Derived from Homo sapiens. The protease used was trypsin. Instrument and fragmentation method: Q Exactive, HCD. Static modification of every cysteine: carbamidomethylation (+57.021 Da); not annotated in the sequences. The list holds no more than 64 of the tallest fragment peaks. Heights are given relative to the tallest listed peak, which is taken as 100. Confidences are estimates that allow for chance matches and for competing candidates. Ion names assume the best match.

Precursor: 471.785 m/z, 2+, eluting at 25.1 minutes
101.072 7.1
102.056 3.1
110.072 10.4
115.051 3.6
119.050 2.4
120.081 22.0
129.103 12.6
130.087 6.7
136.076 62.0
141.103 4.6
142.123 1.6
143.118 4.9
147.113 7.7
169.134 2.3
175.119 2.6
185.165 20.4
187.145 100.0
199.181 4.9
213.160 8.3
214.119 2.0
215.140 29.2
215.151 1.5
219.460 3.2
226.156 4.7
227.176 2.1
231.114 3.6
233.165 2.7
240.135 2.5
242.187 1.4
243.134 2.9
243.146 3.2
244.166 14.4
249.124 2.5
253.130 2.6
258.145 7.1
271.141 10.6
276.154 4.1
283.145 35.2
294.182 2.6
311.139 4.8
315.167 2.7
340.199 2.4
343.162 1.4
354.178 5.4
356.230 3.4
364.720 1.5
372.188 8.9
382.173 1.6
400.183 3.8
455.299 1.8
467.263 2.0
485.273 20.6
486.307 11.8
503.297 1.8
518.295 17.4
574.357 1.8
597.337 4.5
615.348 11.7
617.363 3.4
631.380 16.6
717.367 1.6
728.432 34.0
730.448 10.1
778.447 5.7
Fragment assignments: 147.113 [y1], 244.166 [y2], 486.307 [y3], 615.348 [y4], 728.432 [y5], 364.720 [y5(2+)], 215.140 [b2], 129.103 [y1-18], 130.087 [y1-17], 226.156 [y2-18], 597.337 [y4-18], 778.447 [b6-18], 187.145 [a2], 467.263 [int LEK[GG]-18], 485.273 [int LEK[GG]], 102.056 [imm. E]
Best match: TLLEK[GG]PK
Match confidence: firm
Modified residues: a diglycine remnant of ubiquitin on K5 | Molecular formula: C42H75N11O13 | Monoisotopic mass: 941.5546 Da | Intensity explained: 45% | Bond coverage: 5 of 6 | Measured neutral mass: 941.555 Da